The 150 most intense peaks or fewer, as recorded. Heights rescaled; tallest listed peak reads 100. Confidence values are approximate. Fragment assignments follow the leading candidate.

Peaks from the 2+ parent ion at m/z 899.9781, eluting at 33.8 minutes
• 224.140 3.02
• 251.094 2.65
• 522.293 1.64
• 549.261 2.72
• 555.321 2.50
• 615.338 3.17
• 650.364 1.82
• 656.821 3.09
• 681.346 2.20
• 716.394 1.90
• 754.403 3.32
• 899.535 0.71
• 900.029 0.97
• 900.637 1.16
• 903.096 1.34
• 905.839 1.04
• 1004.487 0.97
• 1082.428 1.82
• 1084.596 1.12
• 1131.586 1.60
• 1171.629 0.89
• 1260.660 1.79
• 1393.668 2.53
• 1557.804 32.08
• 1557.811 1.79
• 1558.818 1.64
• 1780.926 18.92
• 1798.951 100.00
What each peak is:
615.338 → y5
716.394 → y6 +T
1131.586 → y10
681.346 → y12++ +TE
1557.804 → y14 +PV
224.140 → b2-H2O
522.293 → b5-NH3
650.364 → b6-H2O
1798.951 → parent
1558.818 → y14 13C
Best match: QIPVTEKGTETPEIEK
Confidence in the match: very likely
Elemental formula: C78H131N19O29
Precursor mass error: +3.1 ppm
Matched intensity: 75%
Bonds covered: 5 of 15
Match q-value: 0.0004
Protein: 5'-nucleotidase, C-terminal domain (SAMN05444388_104104, A0A1M5MA65)
Residues: 40-55
Taxon: Flavobacterium johnsoniae

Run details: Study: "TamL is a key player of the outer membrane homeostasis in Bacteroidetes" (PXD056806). Sample species: Flavobacterium johnsoniae. Cleavage enzyme: trypsin. The measurements were made on timsTOF Pro.